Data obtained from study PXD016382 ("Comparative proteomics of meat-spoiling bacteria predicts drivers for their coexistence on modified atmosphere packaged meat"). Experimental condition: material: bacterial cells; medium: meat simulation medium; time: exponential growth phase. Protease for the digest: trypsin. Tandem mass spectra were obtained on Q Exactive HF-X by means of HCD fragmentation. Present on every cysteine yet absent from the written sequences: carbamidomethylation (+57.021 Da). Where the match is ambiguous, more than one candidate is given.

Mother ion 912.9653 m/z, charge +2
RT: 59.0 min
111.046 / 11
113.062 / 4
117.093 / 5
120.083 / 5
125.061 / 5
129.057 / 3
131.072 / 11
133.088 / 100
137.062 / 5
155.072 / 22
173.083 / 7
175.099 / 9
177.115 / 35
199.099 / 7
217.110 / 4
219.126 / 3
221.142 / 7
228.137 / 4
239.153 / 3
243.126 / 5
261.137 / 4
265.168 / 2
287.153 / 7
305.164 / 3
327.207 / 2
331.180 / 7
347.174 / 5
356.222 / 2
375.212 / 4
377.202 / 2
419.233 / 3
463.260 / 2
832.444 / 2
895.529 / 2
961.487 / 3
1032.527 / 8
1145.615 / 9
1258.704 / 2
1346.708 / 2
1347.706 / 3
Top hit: TGFTCIIAENDIIAMR
Posterior probability: 90%
Competing matches: none in contention
Modified residues: only the fixed ones
Monoisotopic mass: 1823.8910 Da
Mass error: +13.7 ppm
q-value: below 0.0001
Interpreted peaks:
111.046 / 11 = n/a
113.062 / 4 = n/a
117.093 / 5 = n/a
120.083 / 5 = immonium F
125.061 / 5 = n/a
129.057 / 3 = n/a
131.072 / 11 = n/a
133.088 / 100 = n/a
137.062 / 5 = n/a
155.072 / 22 = n/a
173.083 / 7 = n/a
175.099 / 9 = n/a
177.115 / 35 = n/a
199.099 / 7 = n/a
217.110 / 4 = n/a
219.126 / 3 = n/a
221.142 / 7 = n/a
228.137 / 4 = n/a
239.153 / 3 = n/a
243.126 / 5 = n/a
261.137 / 4 = n/a
265.168 / 2 = n/a
287.153 / 7 = n/a
305.164 / 3 = n/a
327.207 / 2 = n/a
331.180 / 7 = n/a
347.174 / 5 = n/a
356.222 / 2 = n/a
375.212 / 4 = n/a
377.202 / 2 = y(3)
419.233 / 3 = n/a
463.260 / 2 = n/a
832.444 / 2 = y(7)
895.529 / 2 = n/a
961.487 / 3 = y(8)
1032.527 / 8 = y(9)
1145.615 / 9 = y(10)
1258.704 / 2 = y(11)
1346.708 / 2 = n/a
1347.706 / 3 = n/a